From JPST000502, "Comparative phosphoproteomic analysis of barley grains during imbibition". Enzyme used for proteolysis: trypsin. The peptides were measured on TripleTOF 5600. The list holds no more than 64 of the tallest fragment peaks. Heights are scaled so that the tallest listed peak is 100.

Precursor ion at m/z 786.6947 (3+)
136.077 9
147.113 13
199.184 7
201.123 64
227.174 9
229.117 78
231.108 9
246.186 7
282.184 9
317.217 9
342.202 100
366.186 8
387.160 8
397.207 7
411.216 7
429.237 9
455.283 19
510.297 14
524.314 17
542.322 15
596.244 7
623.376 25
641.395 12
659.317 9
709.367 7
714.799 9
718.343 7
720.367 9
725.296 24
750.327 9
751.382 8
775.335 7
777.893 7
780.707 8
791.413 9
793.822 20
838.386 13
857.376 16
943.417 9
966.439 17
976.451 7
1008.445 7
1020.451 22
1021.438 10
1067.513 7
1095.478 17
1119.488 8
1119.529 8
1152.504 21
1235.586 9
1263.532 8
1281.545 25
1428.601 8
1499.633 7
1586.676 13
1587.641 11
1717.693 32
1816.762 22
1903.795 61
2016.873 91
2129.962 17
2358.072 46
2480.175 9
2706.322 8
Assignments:
y1 +K: 147.113
y2 +V: 246.186
y3 +A: 317.217
y4 +C[Glutathione]: 725.296
y5 +I: 838.386
y6 +Q: 966.439
y7 +E: 1095.478
y9 +GE: 1281.545
y10 +M[Oxidation]: 1428.601
y10++: 714.799
y11 +A: 1499.633
y11++: 750.327
y12 +S: 1586.676
y12++: 793.822
y13 +M: 1717.693
y14 +V: 1816.762
y15 +S: 1903.795
y16 +L: 2016.873
y17 +I: 2129.962
b2 +DL: 229.117
b3 +I: 342.202
b4 +L: 455.283
b5 +S: 542.322
b6 +V: 641.395
y9-H2O: 1263.532
b5-H2O: 524.314
b6-H2O: 623.376
a2: 201.123
prec: 2358.072
int(LI): 227.174
Proposed sequence: DLILSVMSAM[Oxidation]GEEQIC[Glutathione]AVK (90%)
Mods: oxidation on M10 and glutathionylation on C16
Theoretical neutral mass: 2357.0623 Da
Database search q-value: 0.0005
Observed mass: 2357.062 Da